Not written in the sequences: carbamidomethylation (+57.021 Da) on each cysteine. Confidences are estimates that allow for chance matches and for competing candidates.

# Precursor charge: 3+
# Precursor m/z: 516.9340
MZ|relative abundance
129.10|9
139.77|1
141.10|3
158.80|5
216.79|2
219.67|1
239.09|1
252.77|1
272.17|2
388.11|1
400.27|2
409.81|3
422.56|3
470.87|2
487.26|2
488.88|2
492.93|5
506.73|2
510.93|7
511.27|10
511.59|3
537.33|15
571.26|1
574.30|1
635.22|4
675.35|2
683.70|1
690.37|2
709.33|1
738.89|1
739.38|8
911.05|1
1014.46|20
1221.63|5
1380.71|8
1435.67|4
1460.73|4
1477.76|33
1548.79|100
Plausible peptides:
- APDNRETLDHKPR: fairly confident, 90%
Mods: none
Elemental formula: C64H105N23O22
Monoisotopic mass: 1547.7805 Da
Intensity explained: 70%
Backbone bonds with an ion: 6 of 12
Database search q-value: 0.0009
Protein's organism: Homo sapiens
Matched peaks: a2+ = 141.10, y2+ = 272.17, y3+ = 400.27, y10+++ = 422.56, b9++ = 506.73, precursor-H2O+++ = 510.93, precursor-H2O+++ isotope = 511.27, y4+ = 537.33, y12++ = 739.38, y11+ = 1380.71, y12-NH3+ = 1460.73, y12+ = 1477.76, precursor+ = 1548.79

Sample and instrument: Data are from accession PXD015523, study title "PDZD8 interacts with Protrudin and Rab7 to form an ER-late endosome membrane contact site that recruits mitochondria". The sample comes from Homo sapiens. DSP-crosslinked HCT116 lysates; antibody pull-down on protein G magnetic beads, on-column trypsin digestion, C18 StageTips; 50 cm PepMap column, 140 min gradient, Q Exactive Plus, data-dependent top-10 HCD; MaxQuant/Andromeda peak lists. Recorded for this sample: strain: HCT116; material: cells; treatment: DSP crosslinking; extract: immunoprecipitation, on-bead tryptic digest. Protease for the digest: trypsin. Instrument: Q Exactive Plus. Charge deconvolution was applied to those fragments whose charge was readable.